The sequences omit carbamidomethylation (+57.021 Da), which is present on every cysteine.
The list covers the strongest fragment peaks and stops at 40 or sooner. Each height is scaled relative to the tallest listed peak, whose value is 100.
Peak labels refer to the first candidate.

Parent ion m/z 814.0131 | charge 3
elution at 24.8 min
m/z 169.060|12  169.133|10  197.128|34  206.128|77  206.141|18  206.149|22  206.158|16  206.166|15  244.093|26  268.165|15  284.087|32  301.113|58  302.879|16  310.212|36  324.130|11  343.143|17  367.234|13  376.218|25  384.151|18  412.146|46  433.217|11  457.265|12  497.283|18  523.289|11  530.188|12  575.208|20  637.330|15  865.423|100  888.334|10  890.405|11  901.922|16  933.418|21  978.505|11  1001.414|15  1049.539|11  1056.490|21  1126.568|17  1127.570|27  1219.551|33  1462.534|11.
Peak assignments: y3 376.218 | y4 523.289 | y5 637.330 | y7 865.423 | y7++ 433.217 | y8 978.505 | y9 1049.539 | y16++ 933.418 | b2 169.060 | b3 284.087 | b4 412.146 | b5 575.208 | b13 1462.534 | a4 384.151 | int GDQ 301.113 | int GHE 324.130 | int PMN 343.143
Proposed peptide: [-17.0265]-QGDQYSCM[+15.9949]VGHEALPMNFTQK
Chance of being right: 0.99
Elemental formula: C103H154N28O35S3; Calculated monoisotopic mass: 2439.0294 Da; Precursor mass error: -4.9 ppm; Explained intensity: 47%; Neutral mass: 2439.017 Da

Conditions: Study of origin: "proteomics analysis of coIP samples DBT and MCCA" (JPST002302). The sample was sourced from Mus musculus. Conditions of this sample: genotype: wild type; treatment: IgG control pull-down. Cleavage enzyme: trypsin. Which instrument and fragmentation? Q Exactive and HCD.